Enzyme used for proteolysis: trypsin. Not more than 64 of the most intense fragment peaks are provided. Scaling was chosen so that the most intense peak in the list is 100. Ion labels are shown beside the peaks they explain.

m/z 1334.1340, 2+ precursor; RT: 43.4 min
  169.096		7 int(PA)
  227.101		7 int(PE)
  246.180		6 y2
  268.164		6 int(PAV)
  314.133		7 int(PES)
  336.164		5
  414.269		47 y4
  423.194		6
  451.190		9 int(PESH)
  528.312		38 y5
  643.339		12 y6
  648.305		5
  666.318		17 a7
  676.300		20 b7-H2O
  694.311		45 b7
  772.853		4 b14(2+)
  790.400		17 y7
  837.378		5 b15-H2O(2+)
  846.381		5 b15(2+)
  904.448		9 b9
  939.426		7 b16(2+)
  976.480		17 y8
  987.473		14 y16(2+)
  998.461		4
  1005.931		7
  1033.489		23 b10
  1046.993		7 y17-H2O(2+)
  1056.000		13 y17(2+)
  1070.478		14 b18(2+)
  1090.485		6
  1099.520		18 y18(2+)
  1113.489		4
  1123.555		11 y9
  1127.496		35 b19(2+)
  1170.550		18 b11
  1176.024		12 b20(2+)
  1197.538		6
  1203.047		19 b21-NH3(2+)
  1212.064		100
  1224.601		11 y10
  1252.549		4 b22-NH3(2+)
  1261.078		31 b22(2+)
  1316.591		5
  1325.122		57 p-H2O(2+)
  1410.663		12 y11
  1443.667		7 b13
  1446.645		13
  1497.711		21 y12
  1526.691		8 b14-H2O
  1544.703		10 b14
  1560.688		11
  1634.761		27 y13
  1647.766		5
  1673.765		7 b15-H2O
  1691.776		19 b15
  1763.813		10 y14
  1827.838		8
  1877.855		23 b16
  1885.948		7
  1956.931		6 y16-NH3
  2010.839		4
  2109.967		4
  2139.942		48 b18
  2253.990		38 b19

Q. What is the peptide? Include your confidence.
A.
#1 SGVPESHPLEHSWTFWFDNPAVK | very strong

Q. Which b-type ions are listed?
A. b7, b9, b10, b11, b13, b14, b15, b16, b18, b19, b20 and b22.